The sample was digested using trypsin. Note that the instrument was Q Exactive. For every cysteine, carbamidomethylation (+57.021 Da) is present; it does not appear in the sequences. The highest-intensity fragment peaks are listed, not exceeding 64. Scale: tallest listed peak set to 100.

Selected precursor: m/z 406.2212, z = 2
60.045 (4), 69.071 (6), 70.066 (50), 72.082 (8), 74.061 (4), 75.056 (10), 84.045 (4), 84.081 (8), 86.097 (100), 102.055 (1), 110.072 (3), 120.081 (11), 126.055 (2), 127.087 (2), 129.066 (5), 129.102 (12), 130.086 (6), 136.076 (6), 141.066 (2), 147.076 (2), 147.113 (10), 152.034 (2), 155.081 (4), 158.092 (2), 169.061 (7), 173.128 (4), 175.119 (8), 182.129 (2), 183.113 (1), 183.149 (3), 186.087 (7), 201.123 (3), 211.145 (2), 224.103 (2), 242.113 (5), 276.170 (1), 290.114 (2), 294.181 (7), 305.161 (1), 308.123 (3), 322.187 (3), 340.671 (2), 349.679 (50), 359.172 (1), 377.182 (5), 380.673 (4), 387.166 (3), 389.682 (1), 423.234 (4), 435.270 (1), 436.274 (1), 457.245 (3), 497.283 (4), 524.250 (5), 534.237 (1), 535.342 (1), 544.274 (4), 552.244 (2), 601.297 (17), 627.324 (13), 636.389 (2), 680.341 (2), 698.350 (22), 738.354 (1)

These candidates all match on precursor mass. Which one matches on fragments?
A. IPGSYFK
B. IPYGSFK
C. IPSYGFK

The peptide is IPGSYFK (A).

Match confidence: 0.99
Marked peaks:
86.097 imm(L/I)
70.066 imm(P)
349.679 y(6)++
698.350 y(6)+
601.297 y(5)+
129.102 y(1)-H2O+
120.081 imm(F)
147.113 y(1)+
84.081 imm(K-NH3)
294.181 y(2)+
130.086 y(1)-NH3+
136.076 imm(Y)
242.113 PGS internal
155.081 PG internal
544.274 y(4)+
60.045 imm(S)
183.149 a(2)+
457.245 y(3)+
308.123 GSY internal
552.244 PGSYF internal
224.103 PGS-H2O internal
290.114 GSY-H2O internal
340.671 y(6)-H2O++
127.087 PG-CO internal
211.145 b(2)+
680.341 y(6)-H2O+
276.170 y(2)-H2O+